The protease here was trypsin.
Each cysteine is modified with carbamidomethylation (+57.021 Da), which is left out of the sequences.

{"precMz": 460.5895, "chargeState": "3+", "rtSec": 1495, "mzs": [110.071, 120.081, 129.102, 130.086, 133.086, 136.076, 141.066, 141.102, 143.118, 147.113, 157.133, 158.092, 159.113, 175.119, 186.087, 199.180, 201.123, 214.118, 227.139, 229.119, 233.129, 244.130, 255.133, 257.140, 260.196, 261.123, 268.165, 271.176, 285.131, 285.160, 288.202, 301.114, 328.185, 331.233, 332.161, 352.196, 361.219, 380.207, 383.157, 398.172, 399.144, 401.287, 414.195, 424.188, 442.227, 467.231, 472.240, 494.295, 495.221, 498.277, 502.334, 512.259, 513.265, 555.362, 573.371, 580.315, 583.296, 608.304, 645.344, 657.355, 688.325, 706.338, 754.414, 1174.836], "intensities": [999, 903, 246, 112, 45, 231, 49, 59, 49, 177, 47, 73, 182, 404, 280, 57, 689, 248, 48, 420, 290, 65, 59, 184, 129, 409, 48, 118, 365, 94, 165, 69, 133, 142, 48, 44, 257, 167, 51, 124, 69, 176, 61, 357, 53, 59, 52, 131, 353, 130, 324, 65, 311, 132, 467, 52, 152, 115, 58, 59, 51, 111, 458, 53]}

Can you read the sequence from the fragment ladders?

Taking the precursor at m/z 460.5895 with its charge of 3+, we get a neutral mass of 1378.747 Da.

Start at 19.018 (water plus a proton) and follow the y series from the C-terminus:
y1 147.113: +128.095 = K
y2 260.196: +113.083 = L/I
y3 331.233: +71.037 = A
y4 494.295: +163.062 = Y
y5 657.355: +163.060 = Y
y6 754.414: +97.059 = P
Remainder from the last y ion to MH+: 625.34 = a gap, left open

Beginning at a proton (1.007), read the b ions from the N-terminus:
b2 229.119: +228.112 = perhaps D + L/I, or E + V, or M + P (order unknown)
b3 328.185: +99.066 = V
b4 442.227: +114.042 = N
b5 513.265: +71.038 = A

Given the precursor mass, the b ion at 513.265 and the y ion at 754.414 break bonds that are 113.08 apart: L/I

So far the sequence reads {228.112}VNALPYYALK, with masses in place of the unread parts. L = Leu or Ile.

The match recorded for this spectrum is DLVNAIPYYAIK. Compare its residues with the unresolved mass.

The gap of 228.112 is DL, calculated 228.111.
Its calculated mass is 1378.750 Da, and the precursor gives 1378.747.

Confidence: 99%
Peak assignments: 201.123 is a2, 754.414 is y6, 229.119 is b2, 424.188 is internal PYY, 495.221 is internal PYYA, 513.265 is b5, 129.102 is y1-H2O, 136.076 is imm(Y), 147.113 is y1, 331.233 is y3, 328.185 is b3, 494.295 is y4, 260.196 is y2, 398.172 is internal YYA, 608.304 is internal PYYAI, 130.086 is y1-NH3, 657.355 is y5, 442.227 is b4
Apparently also in the isolation window: HFLNAVCTHILDLDFHSVR/5 at m/z 459.64, with 175.119 is y1, 285.131 is b2, 361.219 is y3, 498.277 is y4, 512.259 is b4, 583.296 is b5, 645.344 is y5